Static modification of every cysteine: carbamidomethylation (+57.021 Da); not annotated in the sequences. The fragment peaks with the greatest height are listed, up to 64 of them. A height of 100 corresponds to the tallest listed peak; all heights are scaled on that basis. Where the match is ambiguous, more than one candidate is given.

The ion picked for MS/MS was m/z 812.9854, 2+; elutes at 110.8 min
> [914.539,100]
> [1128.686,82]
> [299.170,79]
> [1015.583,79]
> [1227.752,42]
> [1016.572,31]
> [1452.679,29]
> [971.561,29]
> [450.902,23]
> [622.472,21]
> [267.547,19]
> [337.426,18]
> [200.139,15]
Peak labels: 914.539 -> y8, 1015.583 -> y9 +T, 1128.686 -> y10 +L, 1227.752 -> y11 +V, 299.170 -> b3 +LGQ
Sequences that fit:
1. LGQVVLTPLTFALPR, probability 90%
Mods: none; Error: -9.2 ppm; Share of listed intensity explained: 68%; Observed mass: 1623.956 Da; Termini: one end was not made by the enzyme

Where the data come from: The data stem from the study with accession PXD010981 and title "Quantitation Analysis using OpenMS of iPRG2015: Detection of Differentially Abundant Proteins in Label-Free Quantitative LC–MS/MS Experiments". Origin (species): Saccharomyces cerevisiae. Sample details: strain: S288c (ATCC 204508); material: tryptic digest of whole cells with spiked-in protein digests; spike-in mixture: sample 1. The protein sample was treated with trypsin for digestion. The fragmentation method was HCD, and the measurements were made on Q Exactive.